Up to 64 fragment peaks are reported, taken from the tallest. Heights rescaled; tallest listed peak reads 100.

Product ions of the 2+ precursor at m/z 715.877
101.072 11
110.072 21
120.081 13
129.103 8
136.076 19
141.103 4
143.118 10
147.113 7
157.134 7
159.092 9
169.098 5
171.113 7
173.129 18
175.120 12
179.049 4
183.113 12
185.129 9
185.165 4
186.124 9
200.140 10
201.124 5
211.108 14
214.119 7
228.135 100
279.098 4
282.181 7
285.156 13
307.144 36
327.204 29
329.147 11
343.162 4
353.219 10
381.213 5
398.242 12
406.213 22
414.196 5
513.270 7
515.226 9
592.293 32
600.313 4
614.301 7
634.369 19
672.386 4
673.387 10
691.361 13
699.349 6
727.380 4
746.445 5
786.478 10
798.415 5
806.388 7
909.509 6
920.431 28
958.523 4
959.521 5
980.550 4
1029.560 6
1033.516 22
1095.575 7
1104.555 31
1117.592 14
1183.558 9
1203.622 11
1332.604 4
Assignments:
y1-H2O 129.10
internal-VA-CO 143.12
y1 147.11
internal-AI-CO 157.13
imm W 159.09
internal-VA 171.11
internal-AI 185.13
internal-NV-CO 186.12
a2 200.14
b2-NH3 211.11
internal-NV 214.12
b2 228.14
internal-NVA 285.16
y2 307.14
b3 327.20
internal-NDV 329.15
internal-IND 343.16
b4-NH3 381.21
b4 398.24
y3 406.21
internal-NDVW 515.23
y4 592.29
y5 691.36
y6 806.39
y7 920.43
y8 1033.52
y9 1104.56
y10 1203.62
Leading candidate: LNVAINDVWVC[Carbamidomethyl]K
ID confidence: confident
PTMs: carbamidomethylation on C11
Formula: C64H103N17O18S
Calculated monoisotopic mass: 1429.7388 Da
Matched intensity: 62%
Cleavages seen: 10 of 11
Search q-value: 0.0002
Protein: Arginine biosynthesis bifunctional protein ArgJ (argJ, A0ABY3ZCK8)
Location: 322-333
Neutral mass: 1429.739 Da
Order not shown by the fragments: L1-N2

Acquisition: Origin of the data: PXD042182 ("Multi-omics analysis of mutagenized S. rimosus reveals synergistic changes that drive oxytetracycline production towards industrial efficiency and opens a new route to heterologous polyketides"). This sample is of Streptomyces rimosus subsp. rimosus origin. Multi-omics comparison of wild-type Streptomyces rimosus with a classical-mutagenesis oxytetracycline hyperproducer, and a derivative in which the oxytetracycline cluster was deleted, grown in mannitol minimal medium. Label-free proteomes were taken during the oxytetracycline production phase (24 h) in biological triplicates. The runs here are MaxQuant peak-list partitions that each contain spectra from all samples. Conditions of this sample: material: cells. The protein sample was treated with trypsin for digestion. Mass spectrometer used: Q Exactive HF. Fragment peaks have been charge-reduced to 1+ wherever their charge could be determined.